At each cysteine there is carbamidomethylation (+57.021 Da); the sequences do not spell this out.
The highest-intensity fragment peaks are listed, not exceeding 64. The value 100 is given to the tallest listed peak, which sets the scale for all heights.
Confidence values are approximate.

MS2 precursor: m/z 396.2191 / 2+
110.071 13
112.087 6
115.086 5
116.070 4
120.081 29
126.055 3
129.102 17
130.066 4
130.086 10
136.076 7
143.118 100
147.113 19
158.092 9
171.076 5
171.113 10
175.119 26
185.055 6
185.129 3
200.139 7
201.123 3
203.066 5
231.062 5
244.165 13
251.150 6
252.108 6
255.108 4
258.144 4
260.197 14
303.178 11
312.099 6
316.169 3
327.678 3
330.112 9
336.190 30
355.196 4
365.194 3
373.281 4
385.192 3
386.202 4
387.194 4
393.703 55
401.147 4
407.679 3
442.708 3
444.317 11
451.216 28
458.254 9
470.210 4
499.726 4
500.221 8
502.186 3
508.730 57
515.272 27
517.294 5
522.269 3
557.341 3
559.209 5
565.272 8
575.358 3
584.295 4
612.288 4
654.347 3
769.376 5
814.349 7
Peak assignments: 147.11: y1; 129.10: y1-H2O; 260.20: y2; 444.32: y4; 130.09: y1-NH3; 330.11: b3-H2O; 401.15: b4-H2O; 373.28: y3; 575.36: y5
Putative peptide: ESMAIIK (confidence 0.90)
Elemental formula: C34H62N8O11S
Calculated mass: 790.4259 Da
Precursor mass error: -2.8 ppm
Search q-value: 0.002
From protein: Ras-related GTP-binding protein C (Rragc, Q99K70)
Residues: 312-318
Residues whose order the peaks leave open: E1-S2

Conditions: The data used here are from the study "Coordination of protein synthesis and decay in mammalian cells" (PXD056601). The sample material stems from Mus musculus. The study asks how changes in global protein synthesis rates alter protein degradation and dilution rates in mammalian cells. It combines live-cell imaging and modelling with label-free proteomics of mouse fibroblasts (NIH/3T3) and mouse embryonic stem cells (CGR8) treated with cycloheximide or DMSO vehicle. Cleavage enzyme: trypsin. Mass spectrometer Orbitrap Exploris 480, fragmentation HCD.